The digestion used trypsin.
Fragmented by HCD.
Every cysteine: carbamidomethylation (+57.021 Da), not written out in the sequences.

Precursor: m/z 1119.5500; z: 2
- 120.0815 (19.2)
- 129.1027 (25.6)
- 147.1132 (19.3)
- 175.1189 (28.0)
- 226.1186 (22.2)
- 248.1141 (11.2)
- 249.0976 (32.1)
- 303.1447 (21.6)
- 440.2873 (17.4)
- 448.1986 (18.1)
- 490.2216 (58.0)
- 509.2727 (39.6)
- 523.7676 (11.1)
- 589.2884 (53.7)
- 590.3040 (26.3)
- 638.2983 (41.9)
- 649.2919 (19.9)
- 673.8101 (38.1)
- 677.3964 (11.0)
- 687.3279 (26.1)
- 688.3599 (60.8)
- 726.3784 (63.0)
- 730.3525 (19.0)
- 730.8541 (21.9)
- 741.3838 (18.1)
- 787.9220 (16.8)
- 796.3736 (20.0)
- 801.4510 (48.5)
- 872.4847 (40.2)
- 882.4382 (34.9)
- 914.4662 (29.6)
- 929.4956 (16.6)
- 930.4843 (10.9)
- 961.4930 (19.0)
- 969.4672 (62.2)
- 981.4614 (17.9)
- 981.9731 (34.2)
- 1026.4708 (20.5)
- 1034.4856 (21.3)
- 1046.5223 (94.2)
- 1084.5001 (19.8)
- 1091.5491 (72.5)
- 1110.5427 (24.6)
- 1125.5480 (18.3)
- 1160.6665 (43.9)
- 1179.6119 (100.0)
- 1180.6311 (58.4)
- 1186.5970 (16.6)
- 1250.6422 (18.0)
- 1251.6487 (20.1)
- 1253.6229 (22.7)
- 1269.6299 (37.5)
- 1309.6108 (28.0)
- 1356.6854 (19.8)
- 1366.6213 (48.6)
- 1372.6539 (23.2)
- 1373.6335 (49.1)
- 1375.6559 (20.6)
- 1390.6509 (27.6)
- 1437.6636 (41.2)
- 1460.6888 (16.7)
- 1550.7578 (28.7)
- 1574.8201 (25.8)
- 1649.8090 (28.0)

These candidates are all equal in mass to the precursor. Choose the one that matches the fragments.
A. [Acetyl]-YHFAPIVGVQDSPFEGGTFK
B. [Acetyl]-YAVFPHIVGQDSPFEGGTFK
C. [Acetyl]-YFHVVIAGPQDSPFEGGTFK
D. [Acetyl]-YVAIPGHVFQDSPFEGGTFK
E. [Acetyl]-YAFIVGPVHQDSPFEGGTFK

C.

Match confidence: 99%
Marked peaks:
120.08,imm F
129.10,y1-H2O
147.11,y1
226.12,AGP internal
509.27,y5
589.29,b4
882.44,y8
929.50,b8
969.47,y9
1084.50,y10
1110.54,parent-H2O^2
1269.63,b11
1309.61,y12
1366.62,y13
1437.66,y14
1550.76,y15
1649.81,y16